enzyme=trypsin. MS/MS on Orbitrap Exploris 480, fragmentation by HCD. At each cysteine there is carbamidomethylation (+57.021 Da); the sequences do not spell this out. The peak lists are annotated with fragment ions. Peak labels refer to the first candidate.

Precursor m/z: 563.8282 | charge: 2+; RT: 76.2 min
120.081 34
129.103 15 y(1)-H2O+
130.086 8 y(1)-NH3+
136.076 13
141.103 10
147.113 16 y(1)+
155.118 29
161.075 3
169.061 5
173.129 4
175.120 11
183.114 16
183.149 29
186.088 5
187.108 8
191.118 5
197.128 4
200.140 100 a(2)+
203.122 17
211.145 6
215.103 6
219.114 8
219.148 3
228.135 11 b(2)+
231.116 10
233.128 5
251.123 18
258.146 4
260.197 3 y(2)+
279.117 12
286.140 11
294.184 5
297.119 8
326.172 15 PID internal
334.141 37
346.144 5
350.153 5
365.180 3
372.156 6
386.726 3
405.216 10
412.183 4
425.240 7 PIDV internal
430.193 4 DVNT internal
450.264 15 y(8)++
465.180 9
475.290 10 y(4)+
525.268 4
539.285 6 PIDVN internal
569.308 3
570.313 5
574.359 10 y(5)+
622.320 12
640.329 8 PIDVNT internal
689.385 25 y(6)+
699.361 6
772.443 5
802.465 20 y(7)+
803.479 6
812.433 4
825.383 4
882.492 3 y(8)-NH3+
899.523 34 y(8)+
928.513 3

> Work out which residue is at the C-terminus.
Residue: lysine (K).

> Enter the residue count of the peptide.
A total of 10 residues.

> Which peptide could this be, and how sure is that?
NIPIDVNTIK (firm)

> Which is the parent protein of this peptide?
PSI domain-containing protein (A0A8R2GD22), residues 309 to 318 (not unique: other genes encoding it, 1).

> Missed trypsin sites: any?
Count: 0.